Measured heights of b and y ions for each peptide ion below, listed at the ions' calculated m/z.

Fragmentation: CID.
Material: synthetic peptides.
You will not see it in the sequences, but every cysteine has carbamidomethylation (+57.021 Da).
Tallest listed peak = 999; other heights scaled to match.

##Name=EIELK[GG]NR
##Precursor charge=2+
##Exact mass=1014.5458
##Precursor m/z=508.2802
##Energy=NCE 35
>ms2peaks
[175.119, 110] y_1
[243.134, 110] b_2
[289.162, 280] y_2
[322.696, 70] y_4++
[364.203, 20] b_5++
[372.177, 110] b_3
[387.217, 160] y_5++
[421.224, 70] b_6++
[443.759, 200] y_6++
[485.261, 220] b_4
[531.300, 380] y_3
[644.384, 210] y_4
[727.398, 70] b_5
[773.426, 999] y_5
[841.441, 60] b_6
[886.510, 60] y_6
END

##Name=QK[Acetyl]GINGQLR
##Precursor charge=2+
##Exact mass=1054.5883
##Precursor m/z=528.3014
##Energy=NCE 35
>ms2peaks
[175.119, 390] y_1
[235.142, 20] b_4++
[299.171, 549] b_2
[320.674, 20] b_6++
[356.193, 290] b_3
[379.219, 10] y_7++
[384.704, 30] b_7++
[416.262, 480] y_3
[441.246, 70] b_8++
[464.272, 140] y_8++
[469.277, 120] b_4
[473.283, 999] y_4
[583.320, 280] b_5
[587.326, 50] y_5
[640.341, 290] b_6
[700.410, 130] y_6
[768.400, 10] b_7
[881.484, 569] b_8
[927.537, 30] y_8
END

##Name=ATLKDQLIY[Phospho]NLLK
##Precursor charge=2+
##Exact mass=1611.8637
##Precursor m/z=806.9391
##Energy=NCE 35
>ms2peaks
[260.197, 60] y_2
[286.176, 10] b_3
[373.281, 60] y_3
[414.271, 60] b_4
[442.266, 20] b_8++
[487.324, 130] y_4
[529.298, 240] b_5
[542.794, 40] y_8++
[563.781, 50] b_9++
[600.307, 20] y_9++
[620.802, 220] b_10++
[657.357, 160] b_6
[664.355, 569] y_10++
[677.344, 260] b_11++
[720.897, 500] y_11++
[730.354, 779] y_5
[733.886, 130] b_12++
[770.441, 210] b_7
[771.421, 150] y_12++
[843.438, 539] y_6
[883.525, 400] b_8
[956.522, 490] y_7
[1084.580, 130] y_8
[1126.554, 100] b_9
[1199.607, 999] y_9
[1240.597, 90] b_10
[1327.702, 100] y_10
[1353.681, 160] b_11
[1440.786, 10] y_11
[1466.766, 220] b_12
END

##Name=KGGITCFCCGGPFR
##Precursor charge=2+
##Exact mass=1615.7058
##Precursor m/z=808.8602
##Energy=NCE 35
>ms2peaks
[243.145, 20] b_3
[322.187, 30] y_2
[356.229, 220] b_4
[382.692, 30] b_7++
[419.240, 190] y_3
[427.176, 40] y_7++
[457.277, 120] b_5
[462.707, 40] b_8++
[476.262, 270] y_4
[500.710, 50] y_8++
[533.283, 280] y_5
[542.722, 40] b_9++
[571.233, 90] b_10++
[580.725, 230] y_9++
[599.744, 120] b_11++
[617.308, 180] b_6
[631.249, 300] y_10++
[648.270, 10] b_12++
[687.791, 120] y_11++
[693.314, 460] y_6
[716.302, 120] y_12++
[721.804, 60] b_13++
[744.813, 480] y_13++
[764.376, 549] b_7
[853.344, 699] y_7
[924.407, 140] b_8
[1000.413, 729] y_8
[1084.437, 80] b_9
[1141.459, 80] b_10
[1160.443, 779] y_9
[1198.480, 230] b_11
[1261.491, 999] y_10
[1374.575, 80] y_11
[1431.597, 160] y_12
[1442.601, 160] b_13
[1488.618, 440] y_13
END

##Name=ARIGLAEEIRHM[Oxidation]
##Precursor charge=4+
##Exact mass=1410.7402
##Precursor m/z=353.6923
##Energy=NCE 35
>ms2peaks
[171.118, 20] b_3++
[199.629, 20] b_4++
[228.146, 20] b_2
[256.171, 140] b_5++
[277.466, 60] y_6+++
[286.652, 40] y_4++
[291.690, 70] b_6++
[301.145, 200] y_7+++
[338.839, 90] y_8+++
[341.230, 20] b_3
[395.541, 30] y_10+++
[398.251, 100] b_4
[415.695, 230] y_6++
[420.732, 10] b_8++
[447.575, 20] y_11+++
[451.213, 999] y_7++
[507.755, 80] y_8++
[511.335, 70] b_5
[536.266, 20] y_9++
END

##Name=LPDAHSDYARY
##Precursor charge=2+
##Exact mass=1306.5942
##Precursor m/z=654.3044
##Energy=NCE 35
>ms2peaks
[211.144, 20] b_2
[326.171, 80] b_3
[338.182, 30] y_2
[397.208, 70] b_4
[409.219, 50] y_3
[456.204, 150] y_7++
[491.723, 290] y_8++
[534.267, 140] b_5
[549.236, 310] y_9++
[563.767, 440] b_10++
[572.283, 440] y_4
[597.762, 999] y_10++
[621.299, 60] b_6
[687.310, 120] y_5
[736.326, 170] b_7
[774.342, 450] y_6
[899.389, 10] b_8
[911.401, 280] y_7
[970.427, 30] b_9
[982.438, 160] y_8
[1097.465, 120] y_9
[1194.517, 20] y_10
END

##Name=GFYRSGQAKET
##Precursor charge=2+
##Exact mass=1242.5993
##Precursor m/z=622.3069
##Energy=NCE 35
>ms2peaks
[377.203, 30] y_3
[448.240, 20] y_4
[498.257, 70] b_9++
[520.262, 40] y_9++
[524.262, 50] b_4
[562.778, 999] b_10++
[611.294, 20] b_5
[668.315, 20] b_6
[720.352, 20] y_7
[796.374, 100] b_7
[867.411, 230] b_8
[995.506, 110] b_9
[1039.517, 20] y_9
END

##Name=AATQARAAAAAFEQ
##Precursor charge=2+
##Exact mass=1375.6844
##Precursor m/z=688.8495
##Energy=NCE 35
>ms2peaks
[276.119, 90] y_2
[423.187, 440] y_3
[442.241, 40] b_10++
[443.225, 20] b_5
[477.759, 70] b_11++
[494.225, 410] y_4
[551.294, 100] b_12++
[565.262, 270] y_5
[567.289, 30] y_11++
[599.326, 110] b_6
[615.815, 190] b_13++
[617.812, 40] y_12++
[636.299, 240] y_6
[653.331, 20] y_13++
[670.363, 180] b_7
[707.336, 50] y_7
[741.400, 280] b_8
[778.373, 30] y_8
[812.437, 440] b_9
[883.474, 709] b_10
[934.474, 40] y_9
[954.512, 999] b_11
[1005.511, 50] y_10
[1101.580, 350] b_12
[1133.570, 60] y_11
[1230.623, 240] b_13
END

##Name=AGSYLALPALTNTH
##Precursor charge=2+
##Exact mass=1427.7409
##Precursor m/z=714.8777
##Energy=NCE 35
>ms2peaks
[379.161, 10] b_4
[472.215, 50] y_4
[492.245, 80] b_5
[563.282, 130] b_6
[585.299, 20] y_5
[607.332, 20] y_11++
[656.336, 10] y_6
[676.366, 480] b_7
[679.359, 10] y_13++
[753.389, 999] y_7
[773.419, 10] b_8
[844.456, 20] b_9
[866.473, 260] y_8
[937.510, 250] y_9
[957.540, 50] b_10
[1050.594, 50] y_10
[1058.588, 30] b_11
END

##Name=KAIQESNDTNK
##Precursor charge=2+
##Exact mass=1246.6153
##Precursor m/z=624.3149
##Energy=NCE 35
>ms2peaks
[200.139, 67] b_2
[261.156, 200] y_2
[362.203, 333] y_3
[386.203, 333] b_7++
[441.282, 133] b_4
[443.717, 67] b_8++
[477.230, 200] y_4
[494.241, 133] b_9++
[560.267, 133] y_10++
[570.325, 599] b_5
[591.273, 133] y_5
[678.305, 333] y_6
[771.400, 266] b_7
[807.348, 400] y_7
[886.427, 999] b_8
[935.406, 599] y_8
[987.474, 266] b_9
[1048.491, 733] y_9
[1101.517, 466] b_10
[1119.528, 932] y_10
END

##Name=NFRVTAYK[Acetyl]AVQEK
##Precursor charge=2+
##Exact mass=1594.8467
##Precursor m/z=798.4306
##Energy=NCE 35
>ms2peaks
[262.119, 40] b_2
[276.155, 60] y_2
[345.190, 20] b_6++
[404.214, 140] y_3
[418.220, 80] b_3
[489.766, 40] y_8++
[503.282, 220] y_4
[511.775, 100] b_8++
[517.288, 60] b_4
[540.290, 40] y_9++
[547.293, 180] b_9++
[574.320, 360] y_5
[596.827, 110] b_10++
[618.336, 120] b_5
[660.857, 100] b_11++
[667.875, 150] y_11++
[689.373, 160] b_6
[725.378, 150] b_12++
[741.409, 90] y_12++
[744.425, 190] y_6
[852.436, 320] b_7
[907.488, 230] y_7
[978.525, 140] y_8
[1022.542, 579] b_8
[1079.573, 110] y_9
[1093.579, 679] b_9
[1178.642, 100] y_10
[1192.647, 999] b_10
[1320.706, 360] b_11
[1334.743, 10] y_11
[1449.749, 300] b_12
END